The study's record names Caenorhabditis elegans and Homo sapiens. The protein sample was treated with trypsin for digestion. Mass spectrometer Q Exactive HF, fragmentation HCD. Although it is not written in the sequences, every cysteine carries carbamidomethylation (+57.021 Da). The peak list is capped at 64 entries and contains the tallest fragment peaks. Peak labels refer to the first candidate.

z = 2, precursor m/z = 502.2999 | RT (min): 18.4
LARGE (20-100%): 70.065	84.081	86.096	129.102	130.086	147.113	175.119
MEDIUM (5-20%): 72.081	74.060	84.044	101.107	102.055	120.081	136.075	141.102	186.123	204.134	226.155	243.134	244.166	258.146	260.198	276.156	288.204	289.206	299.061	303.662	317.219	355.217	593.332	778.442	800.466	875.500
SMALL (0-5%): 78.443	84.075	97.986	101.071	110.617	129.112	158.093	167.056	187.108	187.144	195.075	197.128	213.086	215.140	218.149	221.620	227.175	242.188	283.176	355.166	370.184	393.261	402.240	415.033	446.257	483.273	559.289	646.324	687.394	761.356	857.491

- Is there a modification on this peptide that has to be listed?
  Negative.

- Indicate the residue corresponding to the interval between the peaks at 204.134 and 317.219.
  The distance between the peaks is 113.085, which fits the residue mass of leucine or isoleucine (L/I), 113.084.

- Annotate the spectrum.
  147.113  y1
204.134  y2
317.219  y3
875.500  y8
258.146  b2
559.289  b5
687.394  b6
800.466  b7
857.491  b8
129.102  y1-H2O
130.086  y1-NH3
186.123  y2-H2O
187.108  y2-NH3
101.107  a1
72.081  Imm-V
84.044  Imm-E-H2O
84.081  Imm-K-NH3
86.096  Imm-L/I
102.055  Imm-E

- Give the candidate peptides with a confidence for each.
  KEAVMKLGK - firm

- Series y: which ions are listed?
  y1, y2, y3 and y8.

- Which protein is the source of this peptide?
  BTB domain-containing protein (CELE_Y43F8C.3, Q9XWN3, Caenorhabditis elegans), residues 23 to 31.